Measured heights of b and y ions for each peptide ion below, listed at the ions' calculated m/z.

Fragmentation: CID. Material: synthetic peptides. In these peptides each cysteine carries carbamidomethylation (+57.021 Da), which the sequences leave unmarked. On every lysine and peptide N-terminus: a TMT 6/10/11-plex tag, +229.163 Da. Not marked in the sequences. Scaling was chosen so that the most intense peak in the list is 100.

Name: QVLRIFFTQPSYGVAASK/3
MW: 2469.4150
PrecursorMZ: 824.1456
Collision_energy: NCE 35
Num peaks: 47
358.229 6 b1
363.745 4 b4(2+)
376.276 34 y1
420.287 2 b5(2+)
457.297 5 b2
462.771 3 y7(2+)
463.308 33 y2
493.821 3 b6(2+)
506.287 2 y8(2+)
534.345 42 y3
554.814 11 y9(2+)
567.355 6 b7(2+)
570.381 4 b3
605.382 83 y4
617.879 9 b8(2+)
618.843 10 y10(2+)
669.367 4 y11(2+)
681.908 93 b9(2+)
704.450 20 y5
726.482 5 b4
730.435 15 b10(2+)
742.901 3 y12(2+)
761.472 60 y6
773.951 80 b11(2+)
839.566 4 b5
855.482 21 b12(2+)
872.977 1 y14(2+)
883.993 100 b13(2+)
924.535 23 y7
933.527 77 b14(2+)
951.028 3 y15(2+)
969.046 69 b15(2+)
986.635 10 b6
1004.565 26 b16(2+)
1007.570 7 y16(2+)
1011.567 13 y8
1048.081 15 b17(2+)
1057.104 22 y17(2+)
1108.620 54 y9
1133.703 9 b7
1234.751 10 b8
1236.679 2 y10
1337.726 2 y11
1362.810 35 b9
1484.795 1 y12
1546.894 2 b11
1709.958 1 b12

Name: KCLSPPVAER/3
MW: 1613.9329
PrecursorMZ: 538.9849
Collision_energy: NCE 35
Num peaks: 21
175.119 14 y1
286.164 3 y5(2+)
294.218 7 b1(2+)
334.690 10 y6(2+)
374.233 17 b2(2+)
375.199 3 y3
430.775 33 b3(2+)
474.267 57 y4
514.763 4 y9(2+)
522.817 17 b5(2+)
571.320 11 y5
587.428 2 b1
620.878 44 b7(2+)
656.397 41 b8(2+)
668.373 28 y6
720.918 100 b9(2+)
755.405 14 y7
860.543 2 b3
868.489 2 y8
947.575 10 b4
1028.519 3 y9

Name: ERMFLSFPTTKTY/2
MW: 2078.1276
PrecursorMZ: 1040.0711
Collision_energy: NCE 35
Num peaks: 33
359.213 4 b1
470.271 2 y6(2+)
497.273 1 b6(2+)
515.314 11 b2
570.807 2 b7(2+)
587.321 2 y8(2+)
619.334 1 b8(2+)
640.387 14 y3
643.863 2 y9(2+)
646.354 4 b3
669.858 1 b9(2+)
717.398 2 y10(2+)
720.381 3 b10(2+)
741.434 18 y4
782.918 5 y11(2+)
793.423 13 b4
842.482 10 y5
860.968 45 y12(2+)
899.010 56 b11(2+)
906.507 18 b5
939.535 100 y6
949.534 95 b12(2+)
993.539 14 b6
1086.603 23 y7
1140.607 41 b7
1173.635 30 y8
1237.660 4 b8
1286.719 14 y9
1338.708 8 b9
1433.788 10 y10
1439.755 10 b10
1564.828 15 y11
1720.929 3 y12

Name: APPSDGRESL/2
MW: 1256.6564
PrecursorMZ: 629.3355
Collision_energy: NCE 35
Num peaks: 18
301.207 44 b1
348.177 3 y3
382.183 1 y7(2+)
398.260 5 b2
430.709 5 y8(2+)
455.751 13 b7(2+)
479.235 35 y9(2+)
504.278 3 y4
520.272 10 b8(2+)
561.299 100 y5
563.788 20 b9(2+)
582.345 8 b4
676.326 4 y6
697.372 73 b5
754.393 3 b6
763.358 4 y7
860.411 7 y8
957.464 69 y9

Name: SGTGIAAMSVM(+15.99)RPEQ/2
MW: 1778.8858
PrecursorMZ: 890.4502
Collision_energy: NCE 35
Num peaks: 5
645.377 33 b5
704.368 17 b12(2+)
716.414 33 b6
787.451 33 b7
817.416 100 b14(2+)

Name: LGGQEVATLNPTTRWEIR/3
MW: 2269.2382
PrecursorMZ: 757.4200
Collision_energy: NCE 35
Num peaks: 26
288.203 19 y2
343.254 3 b1
400.276 2 b2
457.297 2 b3
529.791 2 y8(2+)
585.356 5 b4
586.812 3 y9(2+)
603.325 3 y4
693.878 2 y11(2+)
714.398 18 b5
729.397 3 y12(2+)
778.931 10 y13(2+)
813.467 7 b6
834.468 7 b14(2+)
843.452 3 y14(2+)
884.504 8 b7
907.481 1 y15(2+)
927.507 8 b15(2+)
935.992 5 y16(2+)
964.503 20 y17(2+)
985.552 5 b8
992.029 100 b16(2+)
1048.571 12 b17(2+)
1058.574 21 y8
1098.636 2 b9
1212.679 6 b10

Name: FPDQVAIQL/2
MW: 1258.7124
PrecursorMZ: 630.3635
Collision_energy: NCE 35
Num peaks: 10
260.160 30 y2
373.245 9 y3
377.239 4 b1
444.282 87 y4
543.350 2 y5
717.377 6 b4
816.445 19 b5
883.488 2 y8
887.482 60 b6
1000.567 100 b7

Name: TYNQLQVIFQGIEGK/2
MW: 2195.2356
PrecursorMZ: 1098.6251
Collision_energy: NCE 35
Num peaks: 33
331.218 4 b1
376.276 10 y1
433.297 36 y2
494.281 10 b2
560.832 2 y8(2+)
562.340 20 y3
608.324 16 b3
610.366 1 y9(2+)
674.395 2 y10(2+)
675.424 8 y4
730.937 3 y11(2+)
732.445 49 y5
736.383 38 b4
849.467 38 b5
860.504 17 y6
933.520 3 y14(2+)
977.525 79 b6
1007.572 100 y7
1076.594 74 b7
1120.656 62 y8
1189.678 84 b8
1219.725 41 y9
1336.746 29 b9
1347.783 32 y10
1460.867 19 y11
1464.805 22 b10
1521.826 7 b11
1588.926 6 y12
1634.910 10 b12
1702.969 8 y13
1763.953 13 b13
1820.974 4 b14
1866.032 6 y14

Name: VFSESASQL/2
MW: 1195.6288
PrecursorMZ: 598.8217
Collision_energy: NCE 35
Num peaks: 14
260.160 11 y2
329.239 6 b1
347.193 23 y3
418.230 9 y4
476.307 15 b2
505.262 15 y5
563.339 9 b3
692.382 25 b4
721.336 6 y7
779.414 17 b5
850.451 100 b6
868.405 6 y8
937.483 47 b7
1065.541 6 b8

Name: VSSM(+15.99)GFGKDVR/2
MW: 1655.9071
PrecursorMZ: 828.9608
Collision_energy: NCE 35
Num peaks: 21
274.187 61 y2
329.239 4 b1
389.214 1 y3
416.271 4 b2
503.303 2 b3
650.338 2 b4
664.845 3 y10(2+)
692.371 6 b9(2+)
707.360 1 b5
741.905 3 b10(2+)
746.472 2 y4
803.494 5 y5
911.449 1 b7
950.562 3 y6
1007.584 6 y7
1154.619 4 y8
1241.651 2 y9
1268.707 4 b8
1328.683 7 y10
1383.734 100 b9
1482.803 4 b10

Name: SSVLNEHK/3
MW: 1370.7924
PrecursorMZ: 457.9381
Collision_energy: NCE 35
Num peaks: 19
188.642 1 y1(2+)
257.171 72 y2(2+)
317.202 1 b1
321.692 10 y3(2+)
376.276 100 y1
378.714 10 y4(2+)
404.234 12 b2
435.256 42 y5(2+)
484.790 26 y6(2+)
498.769 50 b7(2+)
503.303 23 b3
513.335 65 y2
528.306 5 y7(2+)
616.387 29 b4
642.377 13 y3
730.430 27 b5
756.420 10 y4
859.472 32 b6
869.504 1 y5

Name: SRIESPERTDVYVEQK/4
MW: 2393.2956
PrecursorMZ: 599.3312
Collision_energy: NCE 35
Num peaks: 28
237.155 2 b2(2+)
358.219 7 b4(2+)
376.276 11 y1
395.558 2 b8(3+)
401.735 4 b5(2+)
448.258 1 y5(2+)
467.583 100 b10(3+)
500.605 9 b11(3+)
504.334 16 y2
514.782 4 b7(2+)
555.306 21 y7(2+)
587.983 10 b13(3+)
630.997 13 b14(3+)
633.377 16 y3
673.683 7 b15(3+)
683.880 3 y9(2+)
693.374 7 y15(3+)
700.870 5 b10(2+)
732.445 5 y4
748.401 6 y10(2+)
750.404 2 b11(2+)
796.928 5 y11(2+)
831.936 10 b12(2+)
840.444 6 y12(2+)
881.470 5 b13(2+)
895.509 3 y5
945.992 3 b14(2+)
994.577 12 y6

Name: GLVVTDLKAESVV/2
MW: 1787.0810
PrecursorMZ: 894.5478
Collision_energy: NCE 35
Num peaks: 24
287.192 5 b1
400.276 18 b2
499.344 26 b3
598.413 21 b4
642.918 34 b8(2+)
645.379 1 y10(2+)
678.437 25 b9(2+)
694.914 2 y11(2+)
699.460 8 b5
742.958 86 b10(2+)
751.456 3 y12(2+)
786.474 100 b11(2+)
814.487 65 b6
836.008 93 b12(2+)
861.524 17 y6
927.571 6 b7
974.608 47 y7
1089.635 10 y8
1190.683 22 y9
1289.751 19 y10
1355.866 1 b9
1388.820 10 y11
1484.909 1 b10
1501.904 2 y12